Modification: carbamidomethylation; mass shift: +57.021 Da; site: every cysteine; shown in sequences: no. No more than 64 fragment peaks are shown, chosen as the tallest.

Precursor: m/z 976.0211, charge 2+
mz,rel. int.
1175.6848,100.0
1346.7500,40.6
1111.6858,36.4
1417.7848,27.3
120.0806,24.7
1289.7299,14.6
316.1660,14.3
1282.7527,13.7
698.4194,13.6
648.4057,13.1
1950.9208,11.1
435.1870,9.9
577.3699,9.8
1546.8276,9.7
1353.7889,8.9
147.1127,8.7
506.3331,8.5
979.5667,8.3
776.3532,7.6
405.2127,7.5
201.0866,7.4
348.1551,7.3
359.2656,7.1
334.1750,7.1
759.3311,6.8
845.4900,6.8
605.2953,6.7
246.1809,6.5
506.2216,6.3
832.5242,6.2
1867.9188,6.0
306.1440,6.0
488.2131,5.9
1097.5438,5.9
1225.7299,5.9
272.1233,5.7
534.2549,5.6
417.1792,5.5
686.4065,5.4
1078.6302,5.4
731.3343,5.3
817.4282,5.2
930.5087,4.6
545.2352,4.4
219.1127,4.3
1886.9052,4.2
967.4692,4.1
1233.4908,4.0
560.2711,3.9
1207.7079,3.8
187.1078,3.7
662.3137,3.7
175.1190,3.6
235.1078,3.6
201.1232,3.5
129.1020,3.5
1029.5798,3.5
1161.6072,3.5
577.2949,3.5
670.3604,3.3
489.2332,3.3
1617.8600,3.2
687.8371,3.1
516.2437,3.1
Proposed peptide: VSFAEAGNPVM(+15.99)ALAAFLVK [almost certain]
Calculated mass: 1950.0285 Da
Intensity explained: 79%
Bond coverage: 16 of 18
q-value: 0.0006
Neutral mass: 1950.028 Da
Order not shown by the fragments: V1-S2, A12-L13
Fragment ions:
imm(F) 120.08
y1-H2O 129.10
y1 147.11
b2 187.11
int(AE) 201.09
int(FA) 219.11
int(SF) 235.11
y2 246.18
int(AEA) 272.12
int(SFA) 306.14
b3-H2O 316.17
b3 334.18
int(FAE) 348.16
y3 359.27
b4 405.21
int(SFAE) 435.19
y4 506.33
b5-H2O 516.24
b5 534.25
a6 577.29
y5 577.37
b6 605.30
y6 648.41
b7 662.31
b8-NH3 759.33
b8 776.35
y8 832.52
y9 979.57
y10 1078.63
y11-CH4SO 1111.69
y11 1175.68
y12-CH4SO 1225.73
y13-CH4SO 1282.75
y12 1289.73
y13 1346.75
y14-CH4SO 1353.79
y14 1417.78
y15 1546.83
y16 1617.86

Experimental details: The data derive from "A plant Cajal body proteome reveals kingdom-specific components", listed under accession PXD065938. Source species: Nicotiana benthamiana. The protease here was trypsin. Fragments with a clear isotope pattern were recalculated as singly charged ions.